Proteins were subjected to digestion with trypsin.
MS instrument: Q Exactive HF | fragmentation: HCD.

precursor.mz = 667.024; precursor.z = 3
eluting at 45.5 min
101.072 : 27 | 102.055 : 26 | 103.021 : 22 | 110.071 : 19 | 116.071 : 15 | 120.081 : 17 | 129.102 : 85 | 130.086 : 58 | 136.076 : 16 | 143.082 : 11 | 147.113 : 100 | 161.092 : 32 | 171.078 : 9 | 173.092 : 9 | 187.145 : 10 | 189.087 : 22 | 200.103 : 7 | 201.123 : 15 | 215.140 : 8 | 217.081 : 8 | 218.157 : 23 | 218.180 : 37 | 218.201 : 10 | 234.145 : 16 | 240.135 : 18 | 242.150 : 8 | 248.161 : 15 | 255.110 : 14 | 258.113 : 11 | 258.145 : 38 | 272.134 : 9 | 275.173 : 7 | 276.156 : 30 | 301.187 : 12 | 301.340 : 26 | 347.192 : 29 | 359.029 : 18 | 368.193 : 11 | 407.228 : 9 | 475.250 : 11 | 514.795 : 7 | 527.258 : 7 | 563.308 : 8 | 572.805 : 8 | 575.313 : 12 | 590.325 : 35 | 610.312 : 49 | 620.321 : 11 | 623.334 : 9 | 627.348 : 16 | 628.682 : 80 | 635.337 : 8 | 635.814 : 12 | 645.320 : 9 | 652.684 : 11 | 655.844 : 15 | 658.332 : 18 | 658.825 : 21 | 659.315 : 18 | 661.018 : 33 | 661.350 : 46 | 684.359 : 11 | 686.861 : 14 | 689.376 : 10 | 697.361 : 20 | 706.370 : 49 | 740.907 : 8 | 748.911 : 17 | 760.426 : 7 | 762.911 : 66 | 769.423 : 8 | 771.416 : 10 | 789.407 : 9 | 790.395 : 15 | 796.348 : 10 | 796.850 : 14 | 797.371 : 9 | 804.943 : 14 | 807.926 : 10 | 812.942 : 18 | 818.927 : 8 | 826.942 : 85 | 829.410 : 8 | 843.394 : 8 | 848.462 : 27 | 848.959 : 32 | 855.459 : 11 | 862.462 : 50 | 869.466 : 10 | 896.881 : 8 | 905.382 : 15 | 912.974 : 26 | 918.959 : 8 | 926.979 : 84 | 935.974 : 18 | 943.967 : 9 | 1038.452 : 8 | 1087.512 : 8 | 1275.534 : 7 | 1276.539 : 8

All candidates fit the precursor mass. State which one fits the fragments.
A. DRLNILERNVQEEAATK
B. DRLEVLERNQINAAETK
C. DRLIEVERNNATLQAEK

DRLIEVERNNATLQAEK, listed as C. How many b and y ions match? 6 for A, 9 for B and 20 for C.

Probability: 99%
Identified fragments:
- 101.072: immonium Q
- 102.055: immonium E
- 129.102: y1-H2O
- 130.086: y1-NH3
- 147.113: y1
- 173.092: AT internal
- 187.145: TL-CO internal
- 200.103: QA internal
- 215.140: TL internal
- 242.150: LQ internal
- 255.110: b2-NH3
- 258.145: y2-H2O
- 272.134: b2
- 276.156: y2
- 347.192: y3
- 368.193: b3-NH3
- 475.250: y4
- 563.308: b9^2
- 572.805: y10^2
- 610.312: b5-NH3
- 620.321: b10^2
- 627.348: b5
- 628.682: y16^3
- 655.844: b11^2
- 661.018: p-H2O^3
- 661.350: p-NH3^3
- 686.861: y12^2
- 689.376: y6
- 697.361: b12-H2O^2
- 706.370: b12^2
- 760.426: y7
- 762.911: b13^2
- 807.926: y14^2
- 826.942: b14^2
- 855.459: b7
- 862.462: b15^2
- 926.979: b16^2